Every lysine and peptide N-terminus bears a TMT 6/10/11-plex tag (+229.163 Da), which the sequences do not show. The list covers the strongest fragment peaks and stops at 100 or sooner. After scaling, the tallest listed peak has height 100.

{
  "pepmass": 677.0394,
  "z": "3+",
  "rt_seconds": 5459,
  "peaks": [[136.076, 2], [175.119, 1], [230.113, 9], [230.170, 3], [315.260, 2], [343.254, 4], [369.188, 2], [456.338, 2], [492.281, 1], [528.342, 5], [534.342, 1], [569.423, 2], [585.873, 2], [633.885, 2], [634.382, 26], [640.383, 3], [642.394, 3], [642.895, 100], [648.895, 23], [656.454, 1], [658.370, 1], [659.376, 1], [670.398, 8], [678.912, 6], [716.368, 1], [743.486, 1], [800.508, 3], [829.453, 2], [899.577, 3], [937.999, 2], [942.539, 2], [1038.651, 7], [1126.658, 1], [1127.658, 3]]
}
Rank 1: IGGSNYQVPIEVRPDR, probability 60%
Peak assignments: 136.076 -> Y immonium | 175.119 -> y1 | 230.170 -> whole tag | 315.260 -> a1 | 343.254 -> b1 | 369.188 -> y3-18 | 658.370 -> b5

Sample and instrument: Sample: Lacticaseibacillus rhamnosus. Sample conditions: strain: BS-Pro-8 (KCTC 15876BP); material: bacterial vesicles (extracellular vesicles and cell-derived vesicles, pooled); method: TMT 6-plex, nano-LC C18, Orbitrap Exploris 480; tmt channels: extracellular vesicles and cell-derived vesicles. Digestion of the proteins employed trypsin. Fragmentation type: HCD.